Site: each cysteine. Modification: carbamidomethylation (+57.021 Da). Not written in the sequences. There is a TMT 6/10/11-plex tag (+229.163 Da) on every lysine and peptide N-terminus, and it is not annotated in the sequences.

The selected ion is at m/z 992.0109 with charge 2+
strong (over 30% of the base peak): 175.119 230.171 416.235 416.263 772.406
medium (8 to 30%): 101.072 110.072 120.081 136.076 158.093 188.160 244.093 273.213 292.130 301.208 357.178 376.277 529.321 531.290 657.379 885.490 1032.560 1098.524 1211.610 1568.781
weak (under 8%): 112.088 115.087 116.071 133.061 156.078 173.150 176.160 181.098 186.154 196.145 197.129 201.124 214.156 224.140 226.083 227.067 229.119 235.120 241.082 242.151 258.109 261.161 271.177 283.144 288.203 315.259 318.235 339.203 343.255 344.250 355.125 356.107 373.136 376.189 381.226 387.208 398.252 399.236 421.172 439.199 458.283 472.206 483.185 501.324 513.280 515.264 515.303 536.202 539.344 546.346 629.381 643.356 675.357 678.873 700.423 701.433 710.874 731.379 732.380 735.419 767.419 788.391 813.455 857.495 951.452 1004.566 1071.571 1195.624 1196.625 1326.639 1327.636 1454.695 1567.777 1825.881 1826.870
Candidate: ADIQDIFYQEDQIR
Estimated probability: 99%
Alternative assignments: none
Mods: only the fixed ones | Elemental formula: C85[13C]4H136N21[15N]O29 | Explained intensity: 77% | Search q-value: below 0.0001 | Taxon: Mus musculus
Peak identities: 101.072 is Q immonium, 112.088 is R-NH3 immonium, 120.081 is F immonium, 136.076 is Y immonium, 158.093 is y1-NH3, 175.119 is y1, 201.124 is internal DI-CO, 214.156 is internal IQ-CO, 229.119 is internal DI, 230.171 is tag ion, 242.151 is internal IQ, 244.093 is internal QD, 258.109 is internal QE, 261.161 is internal IF, 271.177 is y2-NH3, 273.213 is a1, 288.203 is y2, 292.130 is internal YQ, 301.208 is b1, 355.125 is internal QED-H2O, 357.178 is internal DIQ, 373.136 is internal QED, 376.189 is internal DIF, 398.252 is y3-H2O, 399.236 is y3-NH3, 416.235 is b2, 416.263 is y3, 421.172 is internal YQE, 439.199 is internal FYQ, 472.206 is internal DIQD, 501.324 is a3, 513.280 is y4-H2O, 529.321 is b3, 531.290 is y4, 536.202 is internal YQED, 629.381 is a4, 657.379 is b4, 772.406 is b5, 788.391 is y6, 857.495 is a6, 885.490 is b6, 951.452 is y7, 1004.566 is a7, 1032.560 is b7, 1098.524 is y8, 1195.624 is b8, 1196.625 is b8 iso1, 1211.610 is y9, 1326.639 is y10, 1327.636 is y10 iso1, 1454.695 is y11

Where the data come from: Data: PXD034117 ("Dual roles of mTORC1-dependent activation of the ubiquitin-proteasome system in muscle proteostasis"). The sample originates from Mus musculus. Protease used: trypsin. The instrument used was Q Exactive HF.